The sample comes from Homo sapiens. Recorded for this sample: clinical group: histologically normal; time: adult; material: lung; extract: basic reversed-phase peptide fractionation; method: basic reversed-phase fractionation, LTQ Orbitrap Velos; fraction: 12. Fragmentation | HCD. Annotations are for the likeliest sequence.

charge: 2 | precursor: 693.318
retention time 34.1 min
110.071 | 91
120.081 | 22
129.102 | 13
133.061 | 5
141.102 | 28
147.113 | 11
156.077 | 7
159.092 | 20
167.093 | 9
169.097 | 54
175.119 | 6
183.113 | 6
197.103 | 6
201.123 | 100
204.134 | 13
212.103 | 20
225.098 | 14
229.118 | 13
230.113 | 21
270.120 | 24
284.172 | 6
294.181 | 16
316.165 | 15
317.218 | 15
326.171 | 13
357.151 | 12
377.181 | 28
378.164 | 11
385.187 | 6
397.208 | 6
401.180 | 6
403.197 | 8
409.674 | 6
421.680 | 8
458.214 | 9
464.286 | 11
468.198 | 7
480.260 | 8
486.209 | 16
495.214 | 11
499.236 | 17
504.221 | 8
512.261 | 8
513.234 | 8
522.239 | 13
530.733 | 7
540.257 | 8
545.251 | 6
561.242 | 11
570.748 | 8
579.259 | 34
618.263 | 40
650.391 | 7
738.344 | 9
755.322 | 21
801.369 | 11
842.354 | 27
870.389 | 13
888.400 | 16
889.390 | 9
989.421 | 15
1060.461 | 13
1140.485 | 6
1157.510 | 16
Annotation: imm. H (110.071); imm. F (120.081); y(1)+ (133.061); PA-CO internal (141.102); PA internal (169.097); SH-CO internal (197.103); a(2)+ (201.123); SH internal (225.098); b(2)+ (229.118); y(2)+ (270.120); PAF internal (316.165); b(3)+ (326.171); y(3)+ (357.151); y(7)++ (378.164); b(4)+ (397.208); PAFS internal (403.197); y(8)++ (421.680); y(4)-H2O+ (486.209); y(9)++ (495.214); y(4)+ (504.221); y(10)++ (530.733); PAFSH internal (540.257); y(5)+ (561.242); y(11)-NH3++ (570.748); y(11)++ (579.259); y(6)+ (618.263); y(7)+ (755.322); y(8)+ (842.354); y(9)+ (989.421); y(10)+ (1060.461); y(11)-NH3+ (1140.485); y(11)+ (1157.510)
Call: DLPAFSHGGFSHN - 0.99
PTMs: none
Molecular formula: C62H84N18O19
Share of listed intensity explained: 65%
Bonds covered: 11 of 12
Protein match: Amine oxidase [copper-containing] 3 (AOC3, Q16853)
Position in protein: 751-763
Organism: Homo sapiens
Observed mass: 1384.621 Da
Residues the ladder does not order: D1-L2